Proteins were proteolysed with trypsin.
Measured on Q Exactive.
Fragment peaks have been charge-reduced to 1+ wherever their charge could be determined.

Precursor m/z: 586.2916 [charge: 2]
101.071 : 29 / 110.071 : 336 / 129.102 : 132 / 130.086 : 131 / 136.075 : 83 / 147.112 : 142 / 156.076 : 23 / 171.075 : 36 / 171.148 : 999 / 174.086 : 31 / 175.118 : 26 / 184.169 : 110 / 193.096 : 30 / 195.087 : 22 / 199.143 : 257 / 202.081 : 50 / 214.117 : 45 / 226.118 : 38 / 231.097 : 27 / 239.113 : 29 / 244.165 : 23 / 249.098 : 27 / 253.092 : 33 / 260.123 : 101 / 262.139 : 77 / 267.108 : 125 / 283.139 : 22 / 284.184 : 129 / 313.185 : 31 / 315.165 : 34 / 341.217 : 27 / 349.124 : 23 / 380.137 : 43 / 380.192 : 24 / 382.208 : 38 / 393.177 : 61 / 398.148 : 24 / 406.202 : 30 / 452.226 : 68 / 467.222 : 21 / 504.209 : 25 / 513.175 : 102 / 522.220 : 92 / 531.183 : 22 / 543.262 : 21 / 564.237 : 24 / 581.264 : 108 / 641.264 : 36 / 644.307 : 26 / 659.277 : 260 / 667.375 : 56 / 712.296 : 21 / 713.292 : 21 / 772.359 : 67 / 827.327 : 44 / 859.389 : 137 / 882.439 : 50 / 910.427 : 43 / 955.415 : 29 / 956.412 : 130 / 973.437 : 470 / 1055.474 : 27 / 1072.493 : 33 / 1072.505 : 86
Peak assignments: 147.112 = y1 +K; 262.139 = y2 +D; 393.177 = y3 +M; 522.220 = y4 +E; 659.277 = y5 +H; 772.359 = y6 +I; 859.389 = y7 +S; 973.437 = y8 +N; 1072.505 = y9 +V; 199.143 = b2 +VV; 313.185 = b3 +N; 910.427 = b8; 129.102 = y1-H2O; 130.086 = y1-NH3; 504.209 = y4-H2O; 641.264 = y5-H2O; 955.415 = y8-H2O; 956.412 = y8-NH3; 1055.474 = y9-NH3; 382.208 = b4-H2O; 171.148 = a2; 882.439 = a8; 174.086 = internal-NS-CO; 202.081 = internal-NS; 214.117 = internal-VN; 239.113 = internal-HE-CO; 249.098 = internal-HE-H2O; 267.108 = internal-HE; 315.165 = internal-NSI; 380.137 = internal-HEM-H2O; 380.192 = internal-IHE; 398.148 = internal-HEM; 467.222 = internal-SIHE; 513.175 = internal-HEMD; 110.071 = imm. H
Ranked matches:
  VVNSIHEMDK (very high)
Modifications: none
Monoisotopic mass: 1170.5703 Da
Precursor error: -1.4 ppm
Share of listed intensity explained: 77%
Bond coverage: 9 of 9
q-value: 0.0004
Measured neutral mass: 1170.569 Da
Residues whose order the peaks leave open: none